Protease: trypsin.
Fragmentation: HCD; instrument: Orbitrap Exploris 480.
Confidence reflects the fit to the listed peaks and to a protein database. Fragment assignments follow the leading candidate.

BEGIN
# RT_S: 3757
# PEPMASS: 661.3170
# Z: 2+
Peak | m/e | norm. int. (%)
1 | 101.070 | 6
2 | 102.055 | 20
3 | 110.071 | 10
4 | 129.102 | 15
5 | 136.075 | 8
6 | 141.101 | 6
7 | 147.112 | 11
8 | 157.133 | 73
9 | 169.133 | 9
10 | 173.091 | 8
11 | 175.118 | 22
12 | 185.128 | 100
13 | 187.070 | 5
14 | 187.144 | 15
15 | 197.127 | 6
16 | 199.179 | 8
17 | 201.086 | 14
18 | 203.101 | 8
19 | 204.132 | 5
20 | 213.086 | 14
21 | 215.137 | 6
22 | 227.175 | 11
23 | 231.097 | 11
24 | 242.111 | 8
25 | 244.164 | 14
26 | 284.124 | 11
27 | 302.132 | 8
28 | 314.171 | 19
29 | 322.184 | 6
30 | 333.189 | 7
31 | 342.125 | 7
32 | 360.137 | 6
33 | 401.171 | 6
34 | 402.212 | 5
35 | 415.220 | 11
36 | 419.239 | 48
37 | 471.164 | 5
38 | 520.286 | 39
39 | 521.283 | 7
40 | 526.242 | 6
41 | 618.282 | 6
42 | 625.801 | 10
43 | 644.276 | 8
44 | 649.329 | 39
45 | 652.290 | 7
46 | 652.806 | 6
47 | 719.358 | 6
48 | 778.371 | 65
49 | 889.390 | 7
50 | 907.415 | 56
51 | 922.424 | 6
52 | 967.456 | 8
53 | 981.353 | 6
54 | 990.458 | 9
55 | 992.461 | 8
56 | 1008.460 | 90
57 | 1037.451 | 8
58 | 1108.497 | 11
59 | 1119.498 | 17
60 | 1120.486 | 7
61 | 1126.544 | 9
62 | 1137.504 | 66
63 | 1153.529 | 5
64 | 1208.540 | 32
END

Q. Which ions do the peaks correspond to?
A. 175.12 [y1 +R], 322.18 [y2 +F], 419.24 [y3 +P], 520.29 [y4 +T], 649.33 [y5 +E], 778.37 [y6 +E], 907.42 [y7 +E], 1008.46 [y8 +T], 1137.50 [y9 +E], 1208.54 [y10 +A], 185.13 [b2 +LA], 314.17 [b3 +E], 415.22 [b4 +T], 402.21 [y3-NH3], 990.46 [y8-H2O], 1119.50 [y9-H2O], 1120.49 [y9-NH3], 157.13 [a2], 652.81 [precursor-NH3 2+], 173.09 [internal-AE-CO], 201.09 [internal-AE], 203.10 [internal-ET-CO], 213.09 [internal-ET-H2O], 231.10 [internal-ET], 284.12 [internal-AET-H2O], 302.13 [internal-AET], 360.14 [internal-ETE], 102.06 [Imm-E]

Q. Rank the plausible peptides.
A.
1) LAETEEETPFR - very high

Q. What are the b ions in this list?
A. b2, b3 and b4.